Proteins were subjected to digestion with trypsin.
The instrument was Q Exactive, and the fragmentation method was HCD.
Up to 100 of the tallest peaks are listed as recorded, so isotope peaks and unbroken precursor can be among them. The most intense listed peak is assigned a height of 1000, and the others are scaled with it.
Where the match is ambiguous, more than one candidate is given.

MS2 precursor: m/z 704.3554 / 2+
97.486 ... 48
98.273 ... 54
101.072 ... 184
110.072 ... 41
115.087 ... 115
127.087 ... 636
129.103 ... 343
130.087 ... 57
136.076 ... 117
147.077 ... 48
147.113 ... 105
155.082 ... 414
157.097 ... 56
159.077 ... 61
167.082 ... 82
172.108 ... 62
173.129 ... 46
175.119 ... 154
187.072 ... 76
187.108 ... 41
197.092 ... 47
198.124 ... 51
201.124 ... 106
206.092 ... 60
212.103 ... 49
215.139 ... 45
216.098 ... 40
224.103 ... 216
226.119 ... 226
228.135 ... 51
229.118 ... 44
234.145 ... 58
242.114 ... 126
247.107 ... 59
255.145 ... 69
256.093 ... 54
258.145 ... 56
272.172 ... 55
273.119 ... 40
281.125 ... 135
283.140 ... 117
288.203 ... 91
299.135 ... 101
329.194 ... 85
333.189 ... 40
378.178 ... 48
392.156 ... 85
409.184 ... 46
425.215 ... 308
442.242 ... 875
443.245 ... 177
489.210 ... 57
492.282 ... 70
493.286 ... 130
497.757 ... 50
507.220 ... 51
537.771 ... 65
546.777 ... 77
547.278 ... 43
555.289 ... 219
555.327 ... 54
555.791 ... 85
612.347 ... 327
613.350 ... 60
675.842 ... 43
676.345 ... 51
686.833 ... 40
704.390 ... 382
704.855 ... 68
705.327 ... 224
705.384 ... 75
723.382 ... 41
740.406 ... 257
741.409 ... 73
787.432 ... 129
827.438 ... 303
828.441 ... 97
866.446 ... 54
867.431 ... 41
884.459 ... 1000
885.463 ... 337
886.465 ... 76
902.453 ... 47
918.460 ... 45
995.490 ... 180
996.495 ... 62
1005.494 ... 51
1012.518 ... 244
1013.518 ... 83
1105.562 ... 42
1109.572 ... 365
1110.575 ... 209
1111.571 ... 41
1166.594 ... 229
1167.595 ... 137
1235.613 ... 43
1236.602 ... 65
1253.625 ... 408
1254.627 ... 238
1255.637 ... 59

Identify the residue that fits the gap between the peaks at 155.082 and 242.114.
Between the peaks lies a gap of 87.032, matching serine (S), for which the residue mass is 87.032.

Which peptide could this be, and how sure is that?
GPSGPQGSQGLP[+15.9949]GPR [0.90]

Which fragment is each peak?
{"175.119": "y1", "272.172": "y2", "329.194": "y3", "442.242": "y4", "555.327": "y5", "612.347": "y6", "740.406": "y7", "827.438": "y8", "884.459": "y9", "1012.518": "y10", "1109.572": "y11", "555.289": "y11^2", "1166.594": "y12", "1253.625": "y13", "675.842": "y14^2", "155.082": "b2", "242.114": "b3", "299.135": "b4", "255.145": "y2-17", "425.215": "y4-17", "723.382": "y7-17", "866.446": "y9-18", "867.431": "y9-17", "995.490": "y10-17", "497.757": "y10-18^2", "546.777": "y11-17^2", "1235.613": "y13-18", "1236.602": "y13-17", "224.103": "b3-18", "281.125": "b4-18", "378.178": "b5-18", "507.220": "b6-17", "127.087": "a2", "198.124": "int PQ-28", "216.098": "int SQ", "226.119": "int PQ", "273.119": "int QGS", "283.140": "int GPQ", "101.072": "immonium Q", "443.245": "y4 M+1", "547.278": "y11-17^2 M+1", "555.791": "y11^2 M+1", "613.350": "y6 M+1", "676.345": "y14^2 M+1", "741.409": "y7 M+1", "828.441": "y8 M+1", "885.463": "y9 M+1", "886.465": "y9 M+2", "996.495": "y10-17 M+1", "1013.518": "y10 M+1", "1110.575": "y11 M+1", "1111.571": "y11 M+2", "1167.595": "y12 M+1", "1254.627": "y13 M+1", "1255.637": "y13 M+2"}

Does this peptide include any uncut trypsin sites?
None were missed.